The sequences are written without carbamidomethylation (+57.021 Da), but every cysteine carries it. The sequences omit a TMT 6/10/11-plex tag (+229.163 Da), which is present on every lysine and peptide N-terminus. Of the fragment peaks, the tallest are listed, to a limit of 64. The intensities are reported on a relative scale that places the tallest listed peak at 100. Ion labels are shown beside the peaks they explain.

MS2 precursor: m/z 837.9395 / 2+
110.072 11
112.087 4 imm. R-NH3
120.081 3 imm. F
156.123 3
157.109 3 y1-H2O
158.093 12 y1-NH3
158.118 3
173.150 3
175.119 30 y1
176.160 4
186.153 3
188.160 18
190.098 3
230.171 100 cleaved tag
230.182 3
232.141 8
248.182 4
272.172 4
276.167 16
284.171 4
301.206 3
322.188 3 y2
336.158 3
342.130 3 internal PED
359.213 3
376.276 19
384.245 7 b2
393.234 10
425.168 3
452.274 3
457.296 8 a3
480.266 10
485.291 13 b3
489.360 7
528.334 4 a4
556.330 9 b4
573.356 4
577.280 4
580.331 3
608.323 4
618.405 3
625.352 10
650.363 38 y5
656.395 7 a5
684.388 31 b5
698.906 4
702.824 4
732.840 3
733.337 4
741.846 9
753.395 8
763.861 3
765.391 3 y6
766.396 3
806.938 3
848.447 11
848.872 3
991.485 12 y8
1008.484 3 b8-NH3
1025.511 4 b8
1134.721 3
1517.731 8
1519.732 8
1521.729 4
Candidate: PGTAQPEDTVQFR (confident, 99%)
Elemental formula: C70[13C]4H116N19[15N]O24
Theoretical neutral mass: 1673.8576 Da
Explained intensity: 54%
Cleavages seen: 8 of 12
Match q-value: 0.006
Source protein: Large ribosomal subunit protein uL23m (Mrpl23, O35972)
Precursor neutral mass: 1673.864 Da

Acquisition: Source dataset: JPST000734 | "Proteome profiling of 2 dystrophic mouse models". Source organism: Mus musculus. Experimental condition: strain: C57BL/6 background; material: tibialis anterior muscle; health: mixed: healthy and Duchenne muscular dystrophy models; time: 16 weeks of age; multiplexed genotypes: wild type, mdx, mdx52 (3 mice each); fraction: IEF fraction 38. The protease here was trypsin. Spectra from Q Exactive, fragmentation method HCD.